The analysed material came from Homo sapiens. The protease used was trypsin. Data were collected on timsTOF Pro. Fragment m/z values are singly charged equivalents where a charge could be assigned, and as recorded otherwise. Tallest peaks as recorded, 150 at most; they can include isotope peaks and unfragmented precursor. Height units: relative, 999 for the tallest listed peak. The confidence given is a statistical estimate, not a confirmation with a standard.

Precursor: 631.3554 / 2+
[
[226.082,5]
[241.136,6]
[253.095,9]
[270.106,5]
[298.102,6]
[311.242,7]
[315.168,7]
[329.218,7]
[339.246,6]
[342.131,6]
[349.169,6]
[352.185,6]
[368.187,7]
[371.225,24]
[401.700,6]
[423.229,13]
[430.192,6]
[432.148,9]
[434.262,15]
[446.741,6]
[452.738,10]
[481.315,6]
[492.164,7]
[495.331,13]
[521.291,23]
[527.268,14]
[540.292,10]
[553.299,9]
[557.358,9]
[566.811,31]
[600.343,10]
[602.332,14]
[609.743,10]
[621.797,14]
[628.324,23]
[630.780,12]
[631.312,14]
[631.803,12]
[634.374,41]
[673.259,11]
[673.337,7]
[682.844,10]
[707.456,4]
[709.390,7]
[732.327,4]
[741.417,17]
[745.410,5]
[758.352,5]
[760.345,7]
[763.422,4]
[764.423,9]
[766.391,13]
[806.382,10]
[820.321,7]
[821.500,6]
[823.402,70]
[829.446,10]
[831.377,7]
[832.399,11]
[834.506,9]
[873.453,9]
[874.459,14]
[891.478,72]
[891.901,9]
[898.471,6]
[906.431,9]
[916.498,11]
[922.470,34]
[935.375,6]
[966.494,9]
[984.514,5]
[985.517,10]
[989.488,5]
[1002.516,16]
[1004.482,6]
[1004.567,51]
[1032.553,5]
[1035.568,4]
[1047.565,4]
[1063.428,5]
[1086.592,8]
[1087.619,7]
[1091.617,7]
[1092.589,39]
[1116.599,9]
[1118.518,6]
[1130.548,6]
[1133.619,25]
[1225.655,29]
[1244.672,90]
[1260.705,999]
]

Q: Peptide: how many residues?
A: It contains 11 residues.

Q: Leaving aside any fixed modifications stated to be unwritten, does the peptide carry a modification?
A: No modifications to list.

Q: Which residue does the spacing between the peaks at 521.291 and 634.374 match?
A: They sit 113.083 apart, and that matches leucine or isoleucine (L/I) (residue mass 113.084).

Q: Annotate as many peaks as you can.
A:
434.262	y4
521.291	y5
634.374	y6
763.422	y7
891.478	y8
1004.567	y9
1133.619	y10
371.225	b3
628.324	b5
741.417	b6
1002.516	b9
329.218	y3-H2O
745.410	y7-H2O
873.453	y8-H2O
874.459	y8-NH3
1116.599	y10-NH3
984.514	b9-H2O

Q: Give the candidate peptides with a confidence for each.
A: KELQELSSSIK
ID confidence: secure

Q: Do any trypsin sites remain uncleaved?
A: No cut occurred after K1, so the count is 1.

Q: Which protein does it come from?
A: E3 UFM1-protein ligase 1 (UFL1, O94874), residues 770 to 780.

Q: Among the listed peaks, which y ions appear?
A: y4, y5, y6, y7, y8, y9 and y10.

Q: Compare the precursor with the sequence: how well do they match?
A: The mass error is +2.9 ppm, as the calculated m/z is 631.3535.